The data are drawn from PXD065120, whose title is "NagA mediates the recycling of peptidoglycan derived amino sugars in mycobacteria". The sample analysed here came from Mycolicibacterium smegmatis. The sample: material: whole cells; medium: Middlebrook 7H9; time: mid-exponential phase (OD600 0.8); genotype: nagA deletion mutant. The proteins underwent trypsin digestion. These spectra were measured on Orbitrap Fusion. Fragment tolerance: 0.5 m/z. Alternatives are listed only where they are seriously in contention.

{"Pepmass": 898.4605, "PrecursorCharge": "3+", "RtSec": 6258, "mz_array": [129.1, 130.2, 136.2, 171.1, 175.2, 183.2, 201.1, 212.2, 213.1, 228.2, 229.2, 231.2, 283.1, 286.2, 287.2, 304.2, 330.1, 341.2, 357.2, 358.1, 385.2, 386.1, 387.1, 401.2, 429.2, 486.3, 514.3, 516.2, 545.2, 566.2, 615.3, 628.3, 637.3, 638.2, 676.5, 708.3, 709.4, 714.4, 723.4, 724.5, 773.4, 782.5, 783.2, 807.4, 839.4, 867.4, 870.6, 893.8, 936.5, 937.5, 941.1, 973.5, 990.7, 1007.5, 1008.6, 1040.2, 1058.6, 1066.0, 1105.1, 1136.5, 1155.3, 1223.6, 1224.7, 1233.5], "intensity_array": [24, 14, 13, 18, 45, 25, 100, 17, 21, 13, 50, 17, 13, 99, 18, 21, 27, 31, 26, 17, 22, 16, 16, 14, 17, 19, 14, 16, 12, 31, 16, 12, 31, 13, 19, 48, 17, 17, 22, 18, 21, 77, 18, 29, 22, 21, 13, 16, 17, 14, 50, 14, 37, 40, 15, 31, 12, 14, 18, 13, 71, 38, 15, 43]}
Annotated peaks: 175.2 is y1+ +R, 304.2 is y2+ +E, 566.2 is y4+ +YV, 637.3 is y5+ +A, 708.3 is y6+ +A, 807.4 is y7+ +V, 936.5 is y8+ +E, 1007.5 is y9+ +A, 1136.5 is y10+ +E, 1223.6 is y11+ +S, 676.5 is y12++ +K, 782.5 is y14++ +PD, 839.4 is y15++ +L, 867.4 is y16++ +G, 941.1 is y17++ +F, 990.7 is y18++ +V, 1040.2 is y19++ +V, 1155.3 is y21++ +TE, 1233.5 is y23++ +GV, 229.2 is b2+ +DL, 286.2 is b3+ +G, 385.2 is b4+ +V, 486.3 is b5+ +T, 615.3 is b6+ +E, 714.4 is b7+ +V, 773.4 is y14-H2O++, 870.6 is b17-H2O++, 201.1 is a2+, 357.2 is a4+, 136.2 is Imm-Y, 638.2 is y5+ M+1, 709.4 is y6+ M+1, 1008.6 is y9+ M+1, 1224.7 is y11+ M+1
Potential peptides:
1) DLGVTEVVFGLPDKSEAEVAAYVER (0.99)
Modifications: none
Calculated mass: 2692.3596 Da
Mass error: +0.0 ppm
Explained intensity: 69%
Backbone bonds with an ion: 21 of 24
Species: Mycolicibacterium smegmatis
Stretches of unproven order: D1-L2, P12-D13, Y22-V23